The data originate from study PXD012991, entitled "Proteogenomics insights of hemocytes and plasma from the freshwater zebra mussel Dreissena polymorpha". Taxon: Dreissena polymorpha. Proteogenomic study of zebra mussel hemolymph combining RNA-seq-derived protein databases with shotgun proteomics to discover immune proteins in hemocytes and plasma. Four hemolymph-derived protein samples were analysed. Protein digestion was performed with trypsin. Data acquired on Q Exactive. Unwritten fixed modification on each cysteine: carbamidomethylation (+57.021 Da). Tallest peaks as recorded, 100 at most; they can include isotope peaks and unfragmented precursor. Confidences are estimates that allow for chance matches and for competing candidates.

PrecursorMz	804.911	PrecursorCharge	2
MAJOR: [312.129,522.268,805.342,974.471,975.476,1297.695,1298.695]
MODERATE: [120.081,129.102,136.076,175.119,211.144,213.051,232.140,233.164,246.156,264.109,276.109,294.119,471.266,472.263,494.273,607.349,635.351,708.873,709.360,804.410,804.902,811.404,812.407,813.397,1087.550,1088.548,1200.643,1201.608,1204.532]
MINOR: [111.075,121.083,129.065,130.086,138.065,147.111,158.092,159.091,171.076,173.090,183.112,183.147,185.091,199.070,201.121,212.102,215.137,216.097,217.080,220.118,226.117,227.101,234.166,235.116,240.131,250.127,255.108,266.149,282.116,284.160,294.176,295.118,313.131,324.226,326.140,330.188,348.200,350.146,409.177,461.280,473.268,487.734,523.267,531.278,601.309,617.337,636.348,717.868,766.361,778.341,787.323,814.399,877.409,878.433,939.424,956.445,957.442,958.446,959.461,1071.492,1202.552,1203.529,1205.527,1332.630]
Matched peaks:
175.119,y1
232.140,y2
531.278,y5
778.341,y7
877.409,y8
974.471,y9
487.734,y9^2
1087.550,y10
1200.643,y11
1297.695,y12
312.129,b3
409.177,b4
522.268,b5
635.351,b6
717.868,b14^2
158.092,y1-NH3
956.445,y9-H2O
708.873,y13-H2O^2
709.360,y13-NH3^2
294.119,b3-H2O
617.337,b6-H2O
494.273,a5
183.147,internal-PL-CO
211.144,internal-PL
266.149,internal-PVS-H2O
284.160,internal-PVS
324.226,internal-PLI
348.200,internal-HPL
313.131,b3 iso1
523.267,b5 iso1
957.442,y9-H2O iso1
958.446,y9-H2O iso2
975.476,y9 iso1
1088.548,y10 iso1
1298.695,y12 iso1
Ranked matches:
1. SSHPLIPVSCVAEGR | 99%
Molecular formula: C68H113N21O22S
Theoretical neutral mass: 1607.8090 Da
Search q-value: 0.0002
Observed mass: 1607.807 Da